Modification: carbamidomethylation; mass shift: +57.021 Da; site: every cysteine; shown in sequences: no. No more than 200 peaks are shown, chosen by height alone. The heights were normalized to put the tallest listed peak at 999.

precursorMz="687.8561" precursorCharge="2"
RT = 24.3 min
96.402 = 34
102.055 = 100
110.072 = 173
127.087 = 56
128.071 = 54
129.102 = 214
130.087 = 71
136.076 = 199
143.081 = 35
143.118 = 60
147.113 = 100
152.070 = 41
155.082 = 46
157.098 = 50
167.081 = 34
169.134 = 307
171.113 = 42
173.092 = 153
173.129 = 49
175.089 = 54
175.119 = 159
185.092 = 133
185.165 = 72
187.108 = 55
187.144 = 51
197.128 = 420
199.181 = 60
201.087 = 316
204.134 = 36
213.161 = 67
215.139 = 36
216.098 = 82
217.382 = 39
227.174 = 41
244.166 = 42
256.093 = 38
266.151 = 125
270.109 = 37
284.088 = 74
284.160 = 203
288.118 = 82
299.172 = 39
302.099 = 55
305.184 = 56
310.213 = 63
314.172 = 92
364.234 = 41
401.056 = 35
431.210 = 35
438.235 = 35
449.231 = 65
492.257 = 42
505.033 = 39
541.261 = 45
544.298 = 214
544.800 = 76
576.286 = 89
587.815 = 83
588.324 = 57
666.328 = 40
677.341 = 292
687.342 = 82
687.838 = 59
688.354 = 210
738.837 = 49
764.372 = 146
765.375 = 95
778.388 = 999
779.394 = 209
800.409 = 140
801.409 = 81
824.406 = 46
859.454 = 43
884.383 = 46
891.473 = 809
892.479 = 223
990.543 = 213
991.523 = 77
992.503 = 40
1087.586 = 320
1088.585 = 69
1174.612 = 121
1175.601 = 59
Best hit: AESPVITTQCIR (99%)
Calculated monoisotopic mass: 1373.6973 Da
Bonds covered: 8 of 11
Protein match: Aspartate-semialdehyde dehydrogenase (asd, B0MCE7)
Location: 233-244
Species: Anaerostipes caccae
Residues the ladder does not order: A1-E2, Q9-I11
Peaks accounted for: y(1) 175.12, y(4) 576.29, y(5) 677.34, y(6) 778.39, y(7) 891.47, y(8) 990.54, y(9) 1087.59, y(9) 2+ 544.30, y(10) 1174.61, y(10) 2+ 587.82, b(2) 201.09, b(3) 288.12, y(3)-NH3 431.21, b(3)-H2O 270.11, a(2) 173.09, int(SP-CO) 157.10, int(SP-H2O) 167.08, int(PV-CO) 169.13, int(SP) 185.09, int(VI-CO) 185.17, int(IT-CO) 187.14, int(PV) 197.13, int(VI) 213.16, int(IT) 215.14, int(SPV-H2O) 266.15, int(SPV) 284.16, int(PVI) 310.21, Imm-E 102.06, y(9) 2+ iso1 544.80, y(6) iso1 779.39, y(7) iso1 892.48, y(9) iso1 1088.59

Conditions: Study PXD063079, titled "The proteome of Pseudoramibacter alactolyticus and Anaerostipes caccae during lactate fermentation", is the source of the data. The study covers Anaerostipes caccae and Pseudoramibacter alactolyticus. The sample: material: cells; time: mid-exponential phase. Proteins were cut into peptides with trypsin. Acquisition details: instrument Q Exactive, fragmentation HCD.